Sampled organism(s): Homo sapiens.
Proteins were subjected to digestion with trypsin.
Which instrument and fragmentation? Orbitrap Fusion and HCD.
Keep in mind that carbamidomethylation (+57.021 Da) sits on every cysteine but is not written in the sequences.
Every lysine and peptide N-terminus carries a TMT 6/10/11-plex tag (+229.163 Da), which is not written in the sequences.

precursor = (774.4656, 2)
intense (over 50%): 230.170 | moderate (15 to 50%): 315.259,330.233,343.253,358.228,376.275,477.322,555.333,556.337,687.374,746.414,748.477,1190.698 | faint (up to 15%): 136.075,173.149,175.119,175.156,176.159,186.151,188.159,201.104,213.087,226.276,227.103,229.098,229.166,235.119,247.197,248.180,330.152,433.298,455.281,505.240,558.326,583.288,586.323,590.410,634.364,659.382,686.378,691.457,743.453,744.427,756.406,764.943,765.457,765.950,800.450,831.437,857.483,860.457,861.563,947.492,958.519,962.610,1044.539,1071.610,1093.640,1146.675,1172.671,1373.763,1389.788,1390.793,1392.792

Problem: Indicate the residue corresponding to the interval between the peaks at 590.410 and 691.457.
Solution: The separation is 101.047, consistent with threonine (T) at residue mass 101.048.

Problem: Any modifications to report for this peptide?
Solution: No.

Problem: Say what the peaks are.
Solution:
230.170  tag ion
358.228  b1
330.233  a1
687.374  b4
1190.698  y9
376.275  y1
748.477  y5
477.322  y2
962.610  y7
861.563  y6
590.410  y3
691.457  y4
586.323  b3
958.519  b7
1172.671  b9
765.950  precursor-NH3^2
765.457  precursor-H2O^2
1093.640  y8
1071.610  b8
800.450  b5
857.483  b6
455.281  b2
558.326  a3

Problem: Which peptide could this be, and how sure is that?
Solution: QPMTLGTITK
Certainty: near certain
Could also be: n/a